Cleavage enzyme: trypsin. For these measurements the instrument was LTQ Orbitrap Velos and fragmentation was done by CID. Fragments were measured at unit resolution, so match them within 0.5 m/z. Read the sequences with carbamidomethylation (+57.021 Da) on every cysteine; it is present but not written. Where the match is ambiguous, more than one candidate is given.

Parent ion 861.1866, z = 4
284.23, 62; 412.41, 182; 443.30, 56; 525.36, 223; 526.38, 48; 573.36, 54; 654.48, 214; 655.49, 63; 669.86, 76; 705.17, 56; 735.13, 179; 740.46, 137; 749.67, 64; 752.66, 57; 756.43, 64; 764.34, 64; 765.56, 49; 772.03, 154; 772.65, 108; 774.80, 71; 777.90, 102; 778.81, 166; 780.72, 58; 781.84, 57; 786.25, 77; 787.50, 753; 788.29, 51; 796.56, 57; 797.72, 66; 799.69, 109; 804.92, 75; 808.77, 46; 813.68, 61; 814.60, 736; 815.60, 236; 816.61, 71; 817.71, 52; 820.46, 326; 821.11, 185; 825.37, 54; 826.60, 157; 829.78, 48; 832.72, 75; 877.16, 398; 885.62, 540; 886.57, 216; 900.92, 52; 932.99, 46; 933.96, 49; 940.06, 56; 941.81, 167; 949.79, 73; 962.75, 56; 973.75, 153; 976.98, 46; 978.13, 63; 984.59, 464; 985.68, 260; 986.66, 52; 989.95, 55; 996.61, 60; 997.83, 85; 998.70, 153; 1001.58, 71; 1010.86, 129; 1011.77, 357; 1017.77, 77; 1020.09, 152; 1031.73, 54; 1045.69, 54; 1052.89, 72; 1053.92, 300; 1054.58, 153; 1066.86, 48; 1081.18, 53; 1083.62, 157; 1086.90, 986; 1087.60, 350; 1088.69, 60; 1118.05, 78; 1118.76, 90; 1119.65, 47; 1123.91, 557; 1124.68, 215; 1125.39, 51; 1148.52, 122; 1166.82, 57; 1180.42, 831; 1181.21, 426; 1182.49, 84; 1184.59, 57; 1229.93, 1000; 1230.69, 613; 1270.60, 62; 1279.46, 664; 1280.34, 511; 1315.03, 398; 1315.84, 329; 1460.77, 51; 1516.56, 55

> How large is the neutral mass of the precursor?
First m/z − 1.00728, then × 4: 3440.717 Da.

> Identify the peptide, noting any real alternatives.
1. NHGLVSVGESVEEAFYYIHNLVVACEIQVR(+10.01) [0.99]

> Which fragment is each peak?
- 284.23: y_2
- 412.41: y_3
- 525.36: y_4
- 526.38: y_4 iso1
- 654.48: y_5
- 655.49: y_5 iso1
- 764.34: b_8
- 778.81: b_15²⁺
- 787.50: b_21³⁺
- 796.56: y_6-H2O
- 814.60: y_6
- 815.60: y_6 iso1
- 820.46: b_22³⁺
- 877.16: b_24³⁺
- 885.62: y_7
- 886.57: y_7 iso1
- 941.81: b_17²⁺
- 984.59: y_8
- 985.68: y_8 iso1
- 997.83: b_18²⁺
- 1017.77: y_16²⁺
- 1083.62: y_9
- 1086.90: b_29³⁺
- 1123.91: b_20²⁺
- 1180.42: b_21²⁺
- 1182.49: y_19²⁺
- 1229.93: b_22²⁺
- 1279.46: b_23²⁺
- 1315.03: b_24²⁺